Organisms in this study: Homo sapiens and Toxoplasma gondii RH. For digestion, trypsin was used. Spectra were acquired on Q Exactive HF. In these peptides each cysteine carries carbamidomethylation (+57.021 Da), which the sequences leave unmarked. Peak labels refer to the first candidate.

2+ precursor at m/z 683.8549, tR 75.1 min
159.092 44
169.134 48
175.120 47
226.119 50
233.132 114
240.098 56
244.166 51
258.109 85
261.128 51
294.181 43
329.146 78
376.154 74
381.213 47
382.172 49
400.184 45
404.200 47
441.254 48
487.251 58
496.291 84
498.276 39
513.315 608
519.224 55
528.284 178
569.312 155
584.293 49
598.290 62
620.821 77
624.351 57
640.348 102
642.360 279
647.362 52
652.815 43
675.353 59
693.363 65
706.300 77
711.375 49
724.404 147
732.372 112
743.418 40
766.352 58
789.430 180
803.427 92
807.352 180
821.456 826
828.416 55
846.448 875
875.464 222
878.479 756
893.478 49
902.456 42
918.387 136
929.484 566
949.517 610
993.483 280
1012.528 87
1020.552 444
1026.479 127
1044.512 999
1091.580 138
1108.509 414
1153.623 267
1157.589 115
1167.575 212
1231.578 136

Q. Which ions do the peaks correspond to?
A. 821.456 = y7, 878.479 = y8, 949.517 = y9, 1020.552 = y10, 528.284 = y4, 724.404 = y6, 1091.580 = y11, 258.109 = b3-H2O, 329.146 = b4-H2O, 675.353 = int. PPVFAY, 226.119 = int. AGP, 381.213 = y3, 400.184 = b5-H2O, 294.181 = int. PPV

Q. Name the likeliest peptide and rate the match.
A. SSTAAAGPPVFAYK
Certainty: 99%